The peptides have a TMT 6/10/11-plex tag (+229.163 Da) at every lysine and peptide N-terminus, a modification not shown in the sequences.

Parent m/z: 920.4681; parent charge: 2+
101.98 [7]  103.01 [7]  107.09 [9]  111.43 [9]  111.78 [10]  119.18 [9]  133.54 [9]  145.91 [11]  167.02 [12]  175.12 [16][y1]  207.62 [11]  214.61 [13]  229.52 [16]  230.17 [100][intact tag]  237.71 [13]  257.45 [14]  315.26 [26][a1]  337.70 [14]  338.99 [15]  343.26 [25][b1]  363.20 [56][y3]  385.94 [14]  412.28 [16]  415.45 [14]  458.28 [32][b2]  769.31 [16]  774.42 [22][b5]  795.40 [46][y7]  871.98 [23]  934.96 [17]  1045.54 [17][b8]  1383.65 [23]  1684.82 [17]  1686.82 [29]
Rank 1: LDSTQVGDFLGDSTR
Confidence in the match: 90%
Competing matches: none in contention
PTMs: only the fixed ones
Theoretical neutral mass: 1838.9213 Da
Mass error: +0.2 ppm
Share of listed intensity explained: 50%
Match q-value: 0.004
Protein match: ADP ribosylation factor guanine nucleotide exchange factor 2 (ARFGEF2, A0A8C0S2D9)
Organism: Canis lupus
Measured neutral mass: 1838.922 Da
Residues whose order the peaks leave open: S3-Q5, V6-D8, F9-D12, S13-T14

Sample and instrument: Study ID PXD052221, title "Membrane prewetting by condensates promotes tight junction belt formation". This one is from Canis lupus familiaris. The sample: strain: MDCK-II. Proteins were cut into peptides with trypsin. The data come from Orbitrap Fusion Lumos.